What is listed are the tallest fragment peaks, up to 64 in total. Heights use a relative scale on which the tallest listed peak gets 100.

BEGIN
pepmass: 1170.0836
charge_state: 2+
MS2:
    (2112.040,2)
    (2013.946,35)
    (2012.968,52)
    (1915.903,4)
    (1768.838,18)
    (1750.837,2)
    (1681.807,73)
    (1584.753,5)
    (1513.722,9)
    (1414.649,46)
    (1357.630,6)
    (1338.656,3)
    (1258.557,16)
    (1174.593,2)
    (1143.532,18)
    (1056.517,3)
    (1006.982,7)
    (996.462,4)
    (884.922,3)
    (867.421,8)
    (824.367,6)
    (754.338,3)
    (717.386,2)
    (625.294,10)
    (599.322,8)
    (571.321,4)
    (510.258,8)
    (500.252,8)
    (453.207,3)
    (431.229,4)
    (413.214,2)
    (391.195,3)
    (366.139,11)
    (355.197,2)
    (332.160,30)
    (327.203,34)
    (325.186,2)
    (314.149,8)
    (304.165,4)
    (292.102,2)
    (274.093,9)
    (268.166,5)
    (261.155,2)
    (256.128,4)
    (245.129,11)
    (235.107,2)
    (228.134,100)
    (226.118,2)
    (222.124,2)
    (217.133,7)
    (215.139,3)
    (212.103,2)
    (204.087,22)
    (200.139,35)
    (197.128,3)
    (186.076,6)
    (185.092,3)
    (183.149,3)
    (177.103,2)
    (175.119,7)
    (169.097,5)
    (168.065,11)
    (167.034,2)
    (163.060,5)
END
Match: (cam)-VAVPFSPAVGVDFELESFSER [leaning, 70%]
Observed mass: 2338.153 Da
Ion assignments: 175.119 y1 +R, 304.165 y2 +E, 391.195 y3 +S, 625.294 y5 +SF, 754.338 y6 +E, 867.421 y7 +L, 996.462 y8 +E, 1143.532 y9 +F, 1258.557 y10 +D, 1357.630 y11 +V, 1414.649 y12 +G, 1513.722 y13 +V, 1584.753 y14 +A, 1681.807 y15 +P, 1768.838 y16 +S, 884.922 y16++, 1915.903 y17 +F, 2012.968 y18 +P, 1006.982 y18++, 2112.040 y19 +V, 1056.517 y19++, 228.134 b2 +(cam)-VA, 327.203 b3 +V, 571.321 b5 +PF, 1750.837 y16-H2O, 200.139 a2, 169.097 PA internal, 185.092 SP internal, 197.128 VP internal, 217.133 PF-CO internal, 235.107 FS internal, 245.129 PF internal, 256.128 SPA internal, 268.166 AVP internal, 314.149 PFS-H2O internal, 325.186 PAVG internal, 332.160 PFS internal, 355.197 SPAV internal, 431.229 VPFS internal, 500.252 PFSPA internal, 599.322 PFSPAV internal

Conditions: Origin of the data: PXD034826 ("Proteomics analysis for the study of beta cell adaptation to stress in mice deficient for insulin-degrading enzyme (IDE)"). Species: Mus musculus. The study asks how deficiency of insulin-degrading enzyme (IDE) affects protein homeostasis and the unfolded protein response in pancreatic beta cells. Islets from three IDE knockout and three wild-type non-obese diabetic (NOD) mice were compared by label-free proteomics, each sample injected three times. The sample: strain: NOD; material: pancreatic islets. Cleavage enzyme: trypsin. Instrument for these spectra: timsTOF. Charge deconvolution was applied to those fragments whose charge was readable.